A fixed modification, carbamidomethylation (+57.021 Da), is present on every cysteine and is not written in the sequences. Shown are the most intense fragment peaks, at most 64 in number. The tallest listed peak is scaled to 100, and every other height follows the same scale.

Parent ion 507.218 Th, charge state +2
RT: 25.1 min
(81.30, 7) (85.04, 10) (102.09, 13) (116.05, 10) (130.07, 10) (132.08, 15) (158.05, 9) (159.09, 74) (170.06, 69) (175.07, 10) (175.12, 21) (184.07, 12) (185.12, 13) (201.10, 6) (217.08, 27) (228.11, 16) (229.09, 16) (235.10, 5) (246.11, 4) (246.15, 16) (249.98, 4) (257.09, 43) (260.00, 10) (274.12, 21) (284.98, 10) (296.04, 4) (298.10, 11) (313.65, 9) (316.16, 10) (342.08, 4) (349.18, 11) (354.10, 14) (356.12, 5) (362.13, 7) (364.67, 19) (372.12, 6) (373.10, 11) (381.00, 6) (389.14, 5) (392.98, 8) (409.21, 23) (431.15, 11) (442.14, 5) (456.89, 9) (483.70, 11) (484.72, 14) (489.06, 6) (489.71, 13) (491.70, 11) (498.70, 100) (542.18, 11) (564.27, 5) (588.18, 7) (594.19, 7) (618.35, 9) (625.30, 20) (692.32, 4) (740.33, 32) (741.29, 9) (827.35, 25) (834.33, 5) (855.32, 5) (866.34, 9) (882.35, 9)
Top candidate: WSDSEYAR, firm, 99%
Modified residues: none
Cleavages seen: 6 of 7
Species: Haloferax mediterranei
Neutral mass: 1012.421 Da
Stretches of unproven order: S4-E5
Assigned peaks:
159.09: immonium W
175.12: y1
246.15: y2
274.12: b2
389.14: b3
409.21: y3
498.70: p-NH3^2+
625.30: y5
740.33: y6
827.35: y7

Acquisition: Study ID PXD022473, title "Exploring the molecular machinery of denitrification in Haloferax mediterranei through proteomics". Organism of origin: Haloferax mediterranei ATCC 33500. Sample details: strain: R-4 (ATCC 33500); material: membrane fraction (detergent micelles); genotype: wild type; treatment: anaerobic with 50 mM nitrate (denitrifying); time: 6 days anaerobic incubation; medium: 20% salt water with 0.5% yeast extract; extract: Triton X-100 solubilised membrane proteins; method: reversed-phase peptide LC, positive ESI QTOF, Auto MS/MS. The protease here was trypsin. Fragmentation technique: CID.